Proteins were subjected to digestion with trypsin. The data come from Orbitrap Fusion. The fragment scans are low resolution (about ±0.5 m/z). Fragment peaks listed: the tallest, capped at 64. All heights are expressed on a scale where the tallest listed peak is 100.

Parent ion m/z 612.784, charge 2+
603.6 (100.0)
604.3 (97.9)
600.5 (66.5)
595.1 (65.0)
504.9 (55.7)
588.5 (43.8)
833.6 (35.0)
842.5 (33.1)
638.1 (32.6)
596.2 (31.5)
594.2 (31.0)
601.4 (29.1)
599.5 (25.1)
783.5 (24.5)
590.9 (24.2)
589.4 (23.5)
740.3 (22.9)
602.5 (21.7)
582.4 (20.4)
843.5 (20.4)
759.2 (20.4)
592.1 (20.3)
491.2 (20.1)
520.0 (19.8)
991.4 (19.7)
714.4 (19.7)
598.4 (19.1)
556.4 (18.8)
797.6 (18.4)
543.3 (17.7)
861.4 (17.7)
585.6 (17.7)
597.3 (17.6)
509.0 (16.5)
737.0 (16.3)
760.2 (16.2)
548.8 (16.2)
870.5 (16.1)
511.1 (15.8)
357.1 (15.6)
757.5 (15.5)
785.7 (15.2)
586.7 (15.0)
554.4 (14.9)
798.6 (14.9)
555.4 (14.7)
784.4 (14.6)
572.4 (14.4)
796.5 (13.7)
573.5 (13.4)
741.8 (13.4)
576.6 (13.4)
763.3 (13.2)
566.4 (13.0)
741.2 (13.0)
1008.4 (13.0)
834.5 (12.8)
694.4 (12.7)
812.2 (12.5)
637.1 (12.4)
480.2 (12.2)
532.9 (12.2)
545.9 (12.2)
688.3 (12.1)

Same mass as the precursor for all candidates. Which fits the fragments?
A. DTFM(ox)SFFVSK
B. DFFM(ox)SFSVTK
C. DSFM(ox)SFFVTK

Select A (DTFM(ox)SFFVSK). Looking at matched b and y ions, we get 9 for A, 1 for B and 1 for C.

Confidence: 98%
Peak identities: 603.6 (prec-H2O^2+) | 504.9 (y8^2+) | 991.4 (b8) | 714.4 (y6) | 861.4 (y7) | 511.1 (b4) | 1008.4 (y8) | 480.2 (y4)